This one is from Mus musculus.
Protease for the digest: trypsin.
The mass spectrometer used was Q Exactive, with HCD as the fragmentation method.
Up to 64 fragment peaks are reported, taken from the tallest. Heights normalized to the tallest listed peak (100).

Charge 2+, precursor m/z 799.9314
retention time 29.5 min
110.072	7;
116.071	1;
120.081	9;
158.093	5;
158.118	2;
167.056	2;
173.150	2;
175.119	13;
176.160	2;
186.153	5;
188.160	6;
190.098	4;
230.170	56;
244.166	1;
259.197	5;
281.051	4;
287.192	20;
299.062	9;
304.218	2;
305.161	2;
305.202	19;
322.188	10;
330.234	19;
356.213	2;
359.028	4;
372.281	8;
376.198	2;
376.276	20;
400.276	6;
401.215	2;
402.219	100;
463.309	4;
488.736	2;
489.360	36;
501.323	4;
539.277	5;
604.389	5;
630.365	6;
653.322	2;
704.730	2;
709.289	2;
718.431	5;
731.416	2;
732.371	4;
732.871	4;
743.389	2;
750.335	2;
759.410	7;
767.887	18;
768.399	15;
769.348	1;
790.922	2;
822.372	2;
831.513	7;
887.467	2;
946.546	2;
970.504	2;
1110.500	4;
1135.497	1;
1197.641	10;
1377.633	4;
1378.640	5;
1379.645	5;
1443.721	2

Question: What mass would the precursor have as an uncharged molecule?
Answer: Mass (neutral) 1597.848 Da, computed as (m/z − 1.00728) × 2.

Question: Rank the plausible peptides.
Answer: [+229.1629]-GN[+0.9840]HNDLNDLK[+229.1629]
Confidence: near certain
Next best: n/a

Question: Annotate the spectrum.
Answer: immonium H = 110.07, cleaved tag = 230.17, a1 = 259.20, b1 = 287.19, y1 = 376.28, b2 = 402.22, y2 = 489.36, b3 = 539.28, y3 = 604.39, b4 = 653.32, y4 = 718.43, b5-H2O = 750.34, precursor-H2O++ = 790.92, y5 = 831.51, y6 = 946.55, b8 = 1110.50, y8 = 1197.64

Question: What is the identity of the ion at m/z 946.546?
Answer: It is y6 at m/z 946.546: the last 6 residues (DLNDLK), charge 1+.

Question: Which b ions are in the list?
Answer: b1, b2, b3, b4 and b8.

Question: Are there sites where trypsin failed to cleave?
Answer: The peptide contains none.